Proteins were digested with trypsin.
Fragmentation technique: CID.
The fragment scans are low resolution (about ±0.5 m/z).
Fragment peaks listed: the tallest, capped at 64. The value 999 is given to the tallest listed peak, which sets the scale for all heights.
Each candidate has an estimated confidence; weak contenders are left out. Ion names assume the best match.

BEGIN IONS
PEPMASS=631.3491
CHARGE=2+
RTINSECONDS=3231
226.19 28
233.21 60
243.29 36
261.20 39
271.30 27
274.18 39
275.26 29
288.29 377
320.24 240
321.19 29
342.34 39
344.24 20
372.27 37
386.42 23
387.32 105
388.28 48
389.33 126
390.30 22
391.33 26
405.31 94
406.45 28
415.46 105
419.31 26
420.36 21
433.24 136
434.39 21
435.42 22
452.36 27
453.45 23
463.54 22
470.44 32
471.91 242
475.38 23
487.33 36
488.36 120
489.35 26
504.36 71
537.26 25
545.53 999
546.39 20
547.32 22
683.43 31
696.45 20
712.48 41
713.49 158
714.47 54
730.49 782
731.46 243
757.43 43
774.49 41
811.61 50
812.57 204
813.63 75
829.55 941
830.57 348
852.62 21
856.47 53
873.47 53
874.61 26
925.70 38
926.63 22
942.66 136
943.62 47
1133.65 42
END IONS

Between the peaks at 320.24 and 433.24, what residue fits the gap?
The spacing of 113.00 matches leucine or isoleucine (L/I), whose residue mass is 113.08.

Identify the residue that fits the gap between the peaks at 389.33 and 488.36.
The observed gap, 99.03, agrees with the residue mass of valine (V), 99.07.

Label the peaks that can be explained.
275.26 y2, 320.24 b3, 372.27 y3-NH3, 389.33 y3, 390.30 y3 isotope, 405.31 a4, 415.46 y7^2+, 433.24 b4, 434.39 b4 isotope, 470.44 y4-H2O, 471.91 y8^2+, 488.36 y4, 489.35 y4 isotope, 504.36 a5, 545.53 y9^2+, 712.48 y6-H2O, 713.49 y6-NH3, 714.47 y6-NH3 isotope, 730.49 y6, 731.46 y6 isotope, 757.43 b7-NH3, 774.49 b7, 812.57 y7-NH3, 813.63 y7-NH3 isotope, 829.55 y7, 830.57 y7 isotope, 856.47 b8-NH3, 873.47 b8, 874.61 b8 isotope, 925.70 y8-NH3, 926.63 y8-NH3 isotope, 942.66 y8, 943.62 y8 isotope

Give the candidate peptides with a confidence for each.
GDFIVNQVNKK (near certain, 99%)

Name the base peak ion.
The ion at m/z 545.53 is y9^2+, corresponding to the last 9 residues (FIVNQVNKK), charge 2+.

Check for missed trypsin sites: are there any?
Missed sites: 1, after K10.

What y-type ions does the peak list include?
y2, y3, y4, y6, y7, y8 and y9.